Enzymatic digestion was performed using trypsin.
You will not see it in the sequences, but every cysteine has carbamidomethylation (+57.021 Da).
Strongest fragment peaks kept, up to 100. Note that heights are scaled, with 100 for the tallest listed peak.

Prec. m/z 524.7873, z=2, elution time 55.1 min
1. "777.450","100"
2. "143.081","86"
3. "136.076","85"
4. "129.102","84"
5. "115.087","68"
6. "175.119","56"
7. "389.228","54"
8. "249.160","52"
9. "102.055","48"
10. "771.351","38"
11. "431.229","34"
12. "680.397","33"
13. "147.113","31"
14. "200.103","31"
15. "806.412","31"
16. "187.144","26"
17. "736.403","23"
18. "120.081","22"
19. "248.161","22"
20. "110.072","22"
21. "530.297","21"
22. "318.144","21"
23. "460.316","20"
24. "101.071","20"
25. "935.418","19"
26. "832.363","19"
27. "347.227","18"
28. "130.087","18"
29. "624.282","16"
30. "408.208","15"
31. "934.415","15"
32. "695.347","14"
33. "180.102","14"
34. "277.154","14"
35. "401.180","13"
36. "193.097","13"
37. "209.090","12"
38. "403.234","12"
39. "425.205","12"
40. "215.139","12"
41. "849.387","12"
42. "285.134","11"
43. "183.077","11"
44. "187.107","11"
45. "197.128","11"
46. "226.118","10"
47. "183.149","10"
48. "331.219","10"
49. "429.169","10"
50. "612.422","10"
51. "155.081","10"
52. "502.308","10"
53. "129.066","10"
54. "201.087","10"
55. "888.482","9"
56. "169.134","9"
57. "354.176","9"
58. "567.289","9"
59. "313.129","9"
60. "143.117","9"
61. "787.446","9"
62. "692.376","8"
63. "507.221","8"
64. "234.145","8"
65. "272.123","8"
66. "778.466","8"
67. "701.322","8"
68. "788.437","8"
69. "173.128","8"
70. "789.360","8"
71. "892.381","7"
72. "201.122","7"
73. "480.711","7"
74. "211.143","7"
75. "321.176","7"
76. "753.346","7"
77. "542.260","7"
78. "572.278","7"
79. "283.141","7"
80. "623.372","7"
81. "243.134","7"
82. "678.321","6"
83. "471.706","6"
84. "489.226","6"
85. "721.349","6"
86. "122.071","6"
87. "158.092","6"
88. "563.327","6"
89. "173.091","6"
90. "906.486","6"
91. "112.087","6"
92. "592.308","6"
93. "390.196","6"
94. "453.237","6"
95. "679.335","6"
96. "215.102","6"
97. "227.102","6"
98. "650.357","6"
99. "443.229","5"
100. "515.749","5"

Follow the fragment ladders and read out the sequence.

Precursor: m/z 524.7873; charge: 2+; neutral mass: 1047.560 Da.

y fragments, read from the C-terminus, starting with one water and one proton (19.018):
y1 147.113: +128.095 = K
y2 248.161: +101.048 = T
y3 347.227: +99.066 = V
y4 460.316: +113.089 = L/I
y5 623.372: +163.056 = Y
y6 680.397: +57.025 = G
y7 777.450: +97.053 = P
y8 906.486: +129.036 = E
From the final y ion to the full peptide (MH+): 142.08 = perhaps A + A

The b series is read from the N-terminus and starts from a proton (1.007):
b2 143.081: +142.074 = perhaps A + A
b3 272.123: +129.042 = E

Combined: {142.074}EPGYLVTK. These steps give only the mass of each gap. L is written for L/I.

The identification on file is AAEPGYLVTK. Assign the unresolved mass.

142.074: AA, 142.074 by calculation
The peptide's calculated mass is 1047.560 Da.

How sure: 99%
Identified fragments: 102.055 [Imm-E], 115.087 [a2], 129.102 [y1-H2O], 130.087 [y1-NH3], 136.076 [Imm-Y], 143.081 [b2], 147.113 [y1], 248.161 [y2], 272.123 [b3], 318.144 [int(PGY)], 347.227 [y3], 389.228 [y7++], 431.229 [int(PGYL)], 460.316 [y4], 530.297 [int(PGYLV)], 623.372 [y5], 680.397 [y6], 777.450 [y7], 888.482 [y8-H2O], 906.486 [y8]